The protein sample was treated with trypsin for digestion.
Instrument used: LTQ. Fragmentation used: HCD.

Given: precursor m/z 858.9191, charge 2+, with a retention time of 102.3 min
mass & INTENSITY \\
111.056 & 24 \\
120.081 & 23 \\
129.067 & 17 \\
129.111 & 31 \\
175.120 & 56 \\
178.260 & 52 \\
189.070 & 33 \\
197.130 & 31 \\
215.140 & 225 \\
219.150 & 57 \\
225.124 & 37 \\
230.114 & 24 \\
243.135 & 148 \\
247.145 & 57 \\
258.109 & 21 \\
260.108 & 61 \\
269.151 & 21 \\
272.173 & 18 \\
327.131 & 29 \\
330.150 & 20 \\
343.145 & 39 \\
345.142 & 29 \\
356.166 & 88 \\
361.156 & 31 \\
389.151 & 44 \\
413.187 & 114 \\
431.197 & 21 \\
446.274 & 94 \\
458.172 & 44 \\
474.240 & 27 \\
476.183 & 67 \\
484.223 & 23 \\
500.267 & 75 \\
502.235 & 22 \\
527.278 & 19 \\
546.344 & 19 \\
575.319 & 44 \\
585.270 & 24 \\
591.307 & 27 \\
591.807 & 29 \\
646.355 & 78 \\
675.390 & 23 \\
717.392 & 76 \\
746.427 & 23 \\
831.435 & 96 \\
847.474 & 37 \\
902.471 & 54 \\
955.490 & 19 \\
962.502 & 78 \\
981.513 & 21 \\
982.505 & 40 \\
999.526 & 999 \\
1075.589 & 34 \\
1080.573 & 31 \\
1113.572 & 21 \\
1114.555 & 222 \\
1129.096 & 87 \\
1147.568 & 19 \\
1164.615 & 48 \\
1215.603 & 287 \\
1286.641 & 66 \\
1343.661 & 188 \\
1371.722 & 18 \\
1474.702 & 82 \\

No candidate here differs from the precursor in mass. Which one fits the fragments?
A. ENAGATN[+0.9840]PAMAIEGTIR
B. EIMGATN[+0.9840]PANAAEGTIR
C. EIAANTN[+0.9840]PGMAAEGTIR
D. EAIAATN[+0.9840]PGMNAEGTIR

B: EIMGATN[+0.9840]PANAAEGTIR. Ion matches (b and y): 3 for A, 17 for B, 7 for C and 4 for D.

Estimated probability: 0.99
Assigned peaks: {"y10": 999.526, "y12": 1215.603, "a2": 215.140, "y11": 1114.555, "y14": 1343.661, "b2": 243.135, "b4-H2O": 413.187, "y8": 831.435, "y4": 446.274, "b3-H2O": 356.166, "y15": 1474.702, "y6": 646.355, "y7": 717.392, "y10(2+)": 500.267, "y13": 1286.641, "int. MGA": 260.108, "y1": 175.120, "y9": 902.471, "y5": 575.319, "y10-NH3": 982.505, "b2-H2O": 225.124, "int. MG": 189.070, "int. MGAT": 361.156, "int. GATN[+0.9840]": 345.142, "a5": 474.240, "int. GAT": 230.114, "b6-H2O": 585.270, "b5-H2O": 484.223, "b5": 502.235, "int. AEG": 258.109, "y10-H2O": 981.513, "b4": 431.197, "int. GA": 129.067}